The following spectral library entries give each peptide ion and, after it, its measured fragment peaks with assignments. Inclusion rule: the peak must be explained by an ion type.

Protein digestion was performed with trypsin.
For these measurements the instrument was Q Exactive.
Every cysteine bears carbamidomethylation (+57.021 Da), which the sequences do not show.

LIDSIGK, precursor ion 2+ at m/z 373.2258
129.102=33 [y1-H2O]
130.086=15 [y1-NH3]
147.112=23 [y1]
171.113=1 [int. IG]
173.128=8 [int. SI-CO]
175.071=4 [int. DS-CO]
183.112=1 [int. SI-H2O]
186.123=20 [y2-H2O]
187.107=5 [y2-NH3]
199.180=80 [a2]
201.123=3 [int. SI]
203.066=8 [int. DS]
204.134=100 [y2]
227.175=5 [b2]
229.117=9 [int. ID]
298.138=24 [int. IDS-H2O]
316.150=20 [int. IDS]
317.217=24 [y3]
404.249=28 [y4]
411.220=1 [b4-H2O]
501.264=4 [y5-H2O]
502.252=2 [y5-NH3]
519.275=65 [y5]
632.360=29 [y6]
Estimated confidence: 0.95